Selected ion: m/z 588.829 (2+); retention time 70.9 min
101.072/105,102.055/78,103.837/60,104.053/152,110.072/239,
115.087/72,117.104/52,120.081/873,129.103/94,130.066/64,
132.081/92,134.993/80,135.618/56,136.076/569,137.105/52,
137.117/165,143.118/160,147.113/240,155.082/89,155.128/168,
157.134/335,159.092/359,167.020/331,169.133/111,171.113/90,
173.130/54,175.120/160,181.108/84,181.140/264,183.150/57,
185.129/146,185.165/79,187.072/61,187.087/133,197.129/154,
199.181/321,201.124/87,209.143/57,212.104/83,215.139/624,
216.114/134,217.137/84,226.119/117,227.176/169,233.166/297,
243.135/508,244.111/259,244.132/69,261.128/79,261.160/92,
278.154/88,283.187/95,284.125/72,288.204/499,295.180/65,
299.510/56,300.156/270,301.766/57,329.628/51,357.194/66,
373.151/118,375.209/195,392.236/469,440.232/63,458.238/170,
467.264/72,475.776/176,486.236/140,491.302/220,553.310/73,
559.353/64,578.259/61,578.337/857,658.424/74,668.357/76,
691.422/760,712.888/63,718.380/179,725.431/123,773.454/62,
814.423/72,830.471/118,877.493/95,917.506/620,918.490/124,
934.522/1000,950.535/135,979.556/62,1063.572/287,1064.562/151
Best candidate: IEGWLSVPNR[+6.0201]
Estimated probability: 99%
Close rivals: none close
PTMs: a heavy SILAC label on R10 | Molecular formula: C47[13C]6H83N15O15 | Species: Homo sapiens | Order not fixed by the main ion series: none
Peak identities: {"102.055": "E immonium", "159.092": "W immonium", "169.133": "VP-CO internal", "173.130": "LS-CO internal", "181.140": "y1", "187.072": "EG internal", "197.129": "VP internal", "201.124": "LS internal", "212.104": "PN internal", "215.139": "a2", "216.114": "GW-CO internal", "243.135": "b2", "244.111": "GW internal", "278.154": "y2-NH3", "295.180": "y2", "300.156": "b3", "357.194": "GWL internal", "373.151": "EGW internal", "375.209": "y3-NH3", "392.236": "y3", "458.238": "a4", "486.236": "b4", "491.302": "y4", "578.337": "y5", "691.422": "y6", "877.493": "y7", "934.522": "y8", "1063.572": "y9"}

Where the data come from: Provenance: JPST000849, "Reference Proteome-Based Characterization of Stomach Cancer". organism=Homo sapiens. Experimental condition: strain: SNU-16; material: cells; health: stomach cancer; fraction: fraction 6. Enzymatic digestion was performed using trypsin. Which instrument and fragmentation? Q Exactive and HCD.